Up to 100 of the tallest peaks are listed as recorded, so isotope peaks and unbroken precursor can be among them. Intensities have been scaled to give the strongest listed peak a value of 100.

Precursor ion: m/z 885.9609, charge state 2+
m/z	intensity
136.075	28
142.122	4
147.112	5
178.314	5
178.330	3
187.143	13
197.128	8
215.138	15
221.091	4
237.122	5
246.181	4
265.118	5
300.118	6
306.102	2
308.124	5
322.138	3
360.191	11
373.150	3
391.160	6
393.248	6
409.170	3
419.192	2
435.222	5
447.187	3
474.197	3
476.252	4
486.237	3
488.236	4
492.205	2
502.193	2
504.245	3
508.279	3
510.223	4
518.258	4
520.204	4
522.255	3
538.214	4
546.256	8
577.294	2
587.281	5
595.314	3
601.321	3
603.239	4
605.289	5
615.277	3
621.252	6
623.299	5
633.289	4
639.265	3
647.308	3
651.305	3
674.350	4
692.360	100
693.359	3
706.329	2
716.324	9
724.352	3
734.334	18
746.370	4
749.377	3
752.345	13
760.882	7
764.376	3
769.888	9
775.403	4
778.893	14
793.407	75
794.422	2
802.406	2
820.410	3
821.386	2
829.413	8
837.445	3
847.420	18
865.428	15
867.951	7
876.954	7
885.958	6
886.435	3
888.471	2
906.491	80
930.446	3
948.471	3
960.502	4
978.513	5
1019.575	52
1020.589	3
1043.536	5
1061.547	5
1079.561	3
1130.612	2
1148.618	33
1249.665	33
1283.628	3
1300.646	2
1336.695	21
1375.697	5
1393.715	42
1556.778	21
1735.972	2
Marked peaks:
147.112: y_1
246.181: y_2
393.248: y_3
508.279: y_4
692.360: y_6
793.407: y_7
906.491: y_8
1019.575: y_9
1148.618: y_10
1249.665: y_11
1336.695: y_12
1393.715: y_13
1556.778: y_14
778.893: y_14^2
829.413: y_15^2
215.138: b_2
435.222: b_4
522.255: b_5
623.299: b_6
752.345: b_7
865.428: b_8
978.513: b_9
1079.561: b_10
577.294: y_5-H2O
674.350: y_6-H2O
775.403: y_7-H2O
1130.612: y_10-H2O
1375.697: y_13-H2O
769.888: y_14-H2O^2
820.410: y_15-H2O^2
197.128: b_2-H2O
360.191: b_3-H2O
504.245: b_5-H2O
605.289: b_6-H2O
734.334: b_7-H2O
847.420: b_8-H2O
960.502: b_9-H2O
1061.547: b_10-H2O
187.143: a_2
724.352: a_7
876.954: precursor-H2O^2
885.958: precursor^2
221.091: YG internal
237.122: TY-CO internal
265.118: TY internal
300.118: PSD internal
308.124: YGS internal
322.138: TYG internal
409.170: TYGS internal
447.187: PSDF internal
546.256: PSDFV internal
136.075: imm Y
693.359: y_6 iso1
Top hit: ITYGSTEILTPSDFVK, probability 0.99
Modifications: none
Theoretical neutral mass: 1769.9087 Da
Backbone bonds with an ion: 14 of 15

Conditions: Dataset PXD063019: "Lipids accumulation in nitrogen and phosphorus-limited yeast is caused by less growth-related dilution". Organisms in this study: Yarrowia lipolytica and Rhodotorula toruloides. The sample: strain: IFO0880; material: cells; method: label-free data-dependent acquisition, Orbitrap Fusion Lumos. Digestion protease: trypsin. Fragment ions were generated by HCD.